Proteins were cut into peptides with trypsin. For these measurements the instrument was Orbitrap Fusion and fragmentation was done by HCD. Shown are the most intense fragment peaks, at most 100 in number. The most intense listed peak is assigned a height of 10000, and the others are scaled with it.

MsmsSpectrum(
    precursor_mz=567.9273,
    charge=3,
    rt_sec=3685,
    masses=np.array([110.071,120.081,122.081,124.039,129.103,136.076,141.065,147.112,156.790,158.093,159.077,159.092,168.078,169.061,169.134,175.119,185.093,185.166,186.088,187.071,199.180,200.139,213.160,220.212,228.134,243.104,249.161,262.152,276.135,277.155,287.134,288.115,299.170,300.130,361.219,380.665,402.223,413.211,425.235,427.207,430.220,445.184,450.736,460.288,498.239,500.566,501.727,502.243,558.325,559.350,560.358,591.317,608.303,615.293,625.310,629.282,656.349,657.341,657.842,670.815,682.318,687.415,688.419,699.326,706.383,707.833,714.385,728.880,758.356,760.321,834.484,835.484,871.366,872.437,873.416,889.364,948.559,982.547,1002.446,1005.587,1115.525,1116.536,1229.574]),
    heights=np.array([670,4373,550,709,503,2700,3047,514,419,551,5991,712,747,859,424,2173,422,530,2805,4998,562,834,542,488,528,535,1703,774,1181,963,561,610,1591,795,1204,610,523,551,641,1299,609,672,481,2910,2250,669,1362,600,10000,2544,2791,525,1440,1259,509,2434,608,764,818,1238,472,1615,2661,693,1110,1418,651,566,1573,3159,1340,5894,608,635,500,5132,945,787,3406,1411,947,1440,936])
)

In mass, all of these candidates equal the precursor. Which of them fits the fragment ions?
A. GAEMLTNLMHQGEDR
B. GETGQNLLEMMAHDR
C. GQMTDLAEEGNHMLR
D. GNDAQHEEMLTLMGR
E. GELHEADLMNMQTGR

Option: B; peptide: GETGQNLLEMMAHDR. Count of matched b and y ions: 2 for A, 17 for B, 2 for C, 1 for D and 3 for E.

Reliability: 0.99
Explained peaks:
110.071: H immonium
158.093: y1-NH3+
159.077: a2+
169.061: b2-H2O+
175.119: y1+
187.071: b2+
287.134: internal-TGQ
288.115: b3+
300.130: internal-GQN
380.665: y6++
413.211: internal-GQNL
427.207: y3+
445.184: y7++
498.239: y4+
501.727: y8++
615.293: y10++
629.282: y5+
670.815: y11-NH3++
682.318: b7-H2O+
699.326: y12-NH3++
707.833: y12++
758.356: y13++
760.321: y6+
889.364: y7+
1002.446: y8+
1115.525: y9+
1229.574: y10+
Likely interfering peptide: QGIFQVVVSR [z=2] - b2+ 186.088, y2+ 262.152, b3+ 299.170, y3+ 361.219, y4+ 460.288, y6+ 687.415, y7+ 834.484